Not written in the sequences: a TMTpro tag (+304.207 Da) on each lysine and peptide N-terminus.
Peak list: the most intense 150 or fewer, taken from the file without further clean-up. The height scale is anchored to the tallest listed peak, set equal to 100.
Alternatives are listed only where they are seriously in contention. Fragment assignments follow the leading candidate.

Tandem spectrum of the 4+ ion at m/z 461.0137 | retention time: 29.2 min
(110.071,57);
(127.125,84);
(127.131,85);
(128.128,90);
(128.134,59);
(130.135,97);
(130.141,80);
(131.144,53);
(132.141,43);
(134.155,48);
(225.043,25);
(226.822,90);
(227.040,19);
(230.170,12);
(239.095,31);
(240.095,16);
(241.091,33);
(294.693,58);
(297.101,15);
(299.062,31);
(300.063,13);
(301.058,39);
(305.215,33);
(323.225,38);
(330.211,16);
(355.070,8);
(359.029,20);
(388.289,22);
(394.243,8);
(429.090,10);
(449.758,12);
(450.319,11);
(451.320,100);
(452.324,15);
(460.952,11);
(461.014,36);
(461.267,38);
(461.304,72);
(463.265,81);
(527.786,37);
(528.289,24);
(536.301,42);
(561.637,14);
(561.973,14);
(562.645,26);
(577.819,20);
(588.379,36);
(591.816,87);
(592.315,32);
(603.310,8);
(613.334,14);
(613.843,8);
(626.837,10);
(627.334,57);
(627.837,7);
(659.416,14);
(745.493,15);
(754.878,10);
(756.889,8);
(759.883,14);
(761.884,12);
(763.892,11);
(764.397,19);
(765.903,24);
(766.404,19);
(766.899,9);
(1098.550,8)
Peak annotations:
- y1 +K, 451.320
- y2 +H, 588.379
- y2++, 294.693
- y3 +A, 659.416
- y3++, 330.211
- y4++ +Q, 394.243
- b6++, 527.786
- b7++ +Q, 591.816
- b8++ +A, 627.334
- precursor++++, 461.014
- Imm-H, 110.071
- cleaved tag, 305.215
- reporter, 127.125
- reporter, 127.131
- reporter, 128.128
- reporter, 128.134
- reporter, 130.135
- reporter, 130.141
- reporter, 131.144
- reporter, 132.141
- reporter, 134.155
- y1 13C, 452.324
- precursor++++ 13C, 461.267
- b6++ 13C, 528.289
- b7++ 13C, 592.315
- b8++ 13C, 627.837
Peptide: MDTRFVQAHK
How sure: highly likely
Alternative assignments: -
Modifications: only the fixed ones | Elemental formula: C69[13C]14H135N19[15N]4O21S | Calculated monoisotopic mass: 1840.0275 Da | Mass error: -1.0 ppm | Matched intensity: 59% | Neutral mass: 1840.026 Da | Stretches of unproven order: M1-V6

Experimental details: Proteins were subjected to digestion with trypsin. Run on Orbitrap Fusion Lumos.